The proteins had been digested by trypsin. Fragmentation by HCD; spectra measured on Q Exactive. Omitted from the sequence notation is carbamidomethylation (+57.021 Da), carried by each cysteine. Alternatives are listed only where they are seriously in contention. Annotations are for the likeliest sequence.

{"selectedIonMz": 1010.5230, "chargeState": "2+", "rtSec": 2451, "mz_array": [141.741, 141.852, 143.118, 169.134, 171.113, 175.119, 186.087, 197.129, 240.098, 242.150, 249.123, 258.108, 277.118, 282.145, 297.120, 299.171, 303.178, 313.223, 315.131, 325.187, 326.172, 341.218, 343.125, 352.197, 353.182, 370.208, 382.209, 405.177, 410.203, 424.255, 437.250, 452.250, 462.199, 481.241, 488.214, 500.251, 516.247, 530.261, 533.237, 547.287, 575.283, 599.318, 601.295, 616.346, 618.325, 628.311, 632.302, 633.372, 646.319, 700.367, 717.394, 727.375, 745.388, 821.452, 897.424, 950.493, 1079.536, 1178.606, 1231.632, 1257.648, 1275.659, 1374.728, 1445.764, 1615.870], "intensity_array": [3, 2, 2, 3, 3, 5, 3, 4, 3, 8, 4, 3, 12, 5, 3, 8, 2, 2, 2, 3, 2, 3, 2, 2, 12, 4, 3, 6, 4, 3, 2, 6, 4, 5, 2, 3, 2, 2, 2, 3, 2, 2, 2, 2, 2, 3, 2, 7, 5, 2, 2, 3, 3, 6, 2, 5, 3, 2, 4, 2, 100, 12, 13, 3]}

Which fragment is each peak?
m/z 175.119: y1 +R
m/z 437.250: y3 +YV
m/z 633.372: y5 +PV
m/z 821.452: y7 +ST
m/z 950.493: y8 +E
m/z 1079.536: y9 +E
m/z 1178.606: y10 +V
m/z 1275.659: y11 +P
m/z 1374.728: y12 +V
m/z 1445.764: y13 +A
m/z 1615.870: y15 +GL
m/z 277.118: b2 +FE
m/z 405.177: b3 +Q
m/z 462.199: b4 +G
m/z 575.283: b5 +L
m/z 646.319: b6 +A
m/z 745.388: b7 +V
m/z 616.346: y5-NH3
m/z 717.394: y6-NH3
m/z 1257.648: y11-H2O
m/z 628.311: b6-H2O
m/z 727.375: b7-H2O
m/z 249.123: a2
m/z 547.287: a5
m/z 618.325: a6
m/z 143.118: internal-GL-CO
m/z 169.134: internal-VP-CO
m/z 171.113: internal-GL
m/z 186.087: internal-QG
m/z 197.129: internal-VP
m/z 240.098: internal-EQ-H2O
m/z 242.150: internal-GLA
m/z 258.108: internal-EQ
m/z 297.120: internal-EQG-H2O
m/z 299.171: internal-QGL
m/z 315.131: internal-EQG
m/z 326.172: internal-PVE
m/z 341.218: internal-GLAV
m/z 370.208: internal-QGLA

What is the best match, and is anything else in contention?
FEQGLAVPVEESTPVYVR [secure, 99%]